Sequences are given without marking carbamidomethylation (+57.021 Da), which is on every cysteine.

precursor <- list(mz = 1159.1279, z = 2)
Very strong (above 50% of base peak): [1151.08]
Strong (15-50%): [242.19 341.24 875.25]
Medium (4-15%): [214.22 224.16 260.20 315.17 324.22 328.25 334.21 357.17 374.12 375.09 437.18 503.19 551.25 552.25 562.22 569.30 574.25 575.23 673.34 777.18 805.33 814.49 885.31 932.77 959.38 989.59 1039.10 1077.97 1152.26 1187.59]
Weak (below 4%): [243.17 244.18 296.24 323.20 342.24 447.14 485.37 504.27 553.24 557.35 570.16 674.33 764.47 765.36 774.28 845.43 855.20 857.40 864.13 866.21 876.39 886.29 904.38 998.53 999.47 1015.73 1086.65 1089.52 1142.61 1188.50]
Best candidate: QLVLDPVHIDVENATVAENIK
Confidence in the match: 99%
Other possibilities: n/a
Modified residues: none
Formula: C102H169N27O34
Calculated mass: 2316.2325 Da
Intensity explained: 69%
Bonds covered: 12 of 20
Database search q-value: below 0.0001
Organism: Bacillus subtilis
Residues the ladder does not order: Q1-V3, L4-D5, P6-V7, H8-D10, V11-E12, I20-K21
Identified fragments:
a(2) 214.22
b(2)-H2O 224.16
b(2) or y(2)-H2O 242.19
y(2) 260.20
b(3)-H2O 323.20
b(3)-NH3 324.22
b(3) 341.24
y(3)-NH3 357.17
y(3) 374.12
y(3) 13C 375.09
b(4)-NH3 437.18
y(4) 503.19
y(4) 13C 504.27
b(5)-H2O 551.25
b(5) 569.30
b(5) 13C 570.16
y(5) 574.25
y(5) 13C 575.23
y(6) 673.34
y(6) 13C 674.33
b(7) 765.36
y(7) 774.28
y(14)++ 777.18
y(8) 845.43
y(16)++ 875.25
y(9) 959.38
b(9)-NH3 998.53
b(9)-NH3 13C 999.47
precursor-NH3++ 1151.08
y(11) 1187.59
y(11) 13C 1188.50

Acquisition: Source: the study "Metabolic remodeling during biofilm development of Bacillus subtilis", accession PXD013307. Taxon: Bacillus subtilis subsp. subtilis NCIB 3610 = ATCC 6051 = DSM 10. Experimental condition: strain: NCIB 3610; material: pellicle biofilm cells; time: 32 h. The protease used was trypsin. Ions fragmented via HCD. Fragment m/z values are accurate only to about 0.5.